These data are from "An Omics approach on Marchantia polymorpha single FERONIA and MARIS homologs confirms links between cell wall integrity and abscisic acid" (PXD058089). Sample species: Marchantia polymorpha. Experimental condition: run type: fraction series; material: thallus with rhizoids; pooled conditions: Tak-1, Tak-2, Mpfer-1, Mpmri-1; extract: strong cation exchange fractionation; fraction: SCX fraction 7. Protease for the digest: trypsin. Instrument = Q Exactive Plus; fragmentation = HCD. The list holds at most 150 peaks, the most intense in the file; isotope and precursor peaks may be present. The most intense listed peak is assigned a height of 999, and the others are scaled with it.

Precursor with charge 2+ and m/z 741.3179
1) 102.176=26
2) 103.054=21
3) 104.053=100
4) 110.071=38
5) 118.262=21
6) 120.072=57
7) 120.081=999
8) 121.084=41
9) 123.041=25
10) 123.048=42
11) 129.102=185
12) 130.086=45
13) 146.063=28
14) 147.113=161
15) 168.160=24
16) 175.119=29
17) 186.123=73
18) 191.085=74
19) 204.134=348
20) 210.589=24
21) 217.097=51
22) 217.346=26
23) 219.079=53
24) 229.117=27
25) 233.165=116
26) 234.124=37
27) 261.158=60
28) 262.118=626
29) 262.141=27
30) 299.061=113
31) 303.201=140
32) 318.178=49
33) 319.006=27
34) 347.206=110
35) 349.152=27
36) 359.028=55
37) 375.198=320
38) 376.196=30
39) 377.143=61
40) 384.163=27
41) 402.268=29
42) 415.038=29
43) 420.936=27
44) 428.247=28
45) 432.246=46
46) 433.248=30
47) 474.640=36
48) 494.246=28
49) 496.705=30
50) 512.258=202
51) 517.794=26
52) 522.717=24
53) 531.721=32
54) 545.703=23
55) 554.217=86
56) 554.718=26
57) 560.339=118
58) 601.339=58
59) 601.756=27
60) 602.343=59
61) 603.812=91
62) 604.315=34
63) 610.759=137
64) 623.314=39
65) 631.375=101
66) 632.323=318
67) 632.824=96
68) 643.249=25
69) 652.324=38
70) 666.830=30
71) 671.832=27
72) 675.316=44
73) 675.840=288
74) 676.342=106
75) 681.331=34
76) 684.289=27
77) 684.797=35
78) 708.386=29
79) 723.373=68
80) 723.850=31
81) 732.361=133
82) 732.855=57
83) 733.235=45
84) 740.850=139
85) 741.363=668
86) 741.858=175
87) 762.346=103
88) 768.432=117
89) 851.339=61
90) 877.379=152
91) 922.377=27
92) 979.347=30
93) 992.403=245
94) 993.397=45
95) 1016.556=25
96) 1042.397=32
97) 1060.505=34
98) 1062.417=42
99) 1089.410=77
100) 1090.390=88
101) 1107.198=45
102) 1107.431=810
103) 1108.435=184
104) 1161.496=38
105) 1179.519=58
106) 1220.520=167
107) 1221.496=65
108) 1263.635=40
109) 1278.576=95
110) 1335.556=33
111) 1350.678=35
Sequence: GGFIDDDSYHGGNK, 0.99
PTMs: none; Precursor mass error: -0.4 ppm; Bonds covered: 12 of 13; Precursor neutral mass: 1480.621 Da; Order not shown by the fragments: none
Assignments:
- y1, 147.113
- y2, 261.158
- y3, 318.178
- y5, 512.258
- y6, 675.316
- y7, 762.346
- y8, 877.379
- y9, 992.403
- y9^2, 496.705
- y11, 1220.520
- y11^2, 610.759
- y12^2, 684.289
- b3, 262.118
- b4, 375.198
- b10, 1107.431
- b10^2, 554.217
- b12, 1221.496
- y1-H2O, 129.102
- y1-NH3, 130.086
- y10-NH3, 1090.390
- y10-NH3^2, 545.703
- y11-H2O^2, 601.756
- b10-H2O, 1089.410
- a3, 234.124
- a4, 347.206
- internal-ID, 229.117
- Imm-H, 110.071
- Imm-F, 120.081
- Imm-F 13C, 121.084
- b10^2 13C, 554.718
- y12^2 13C, 684.797
- y9 13C, 993.397
- b10 13C, 1108.435
Probable second peptide in the scan: M(+15.99)SGGDHIHAGTVVGK, charge 2, m/z 741.36; its peaks: y2 204.134, y3 303.201, y4 402.268, y6 560.339, y7 631.375, y8 768.432, b8 851.339, b9 922.377, b12 1179.519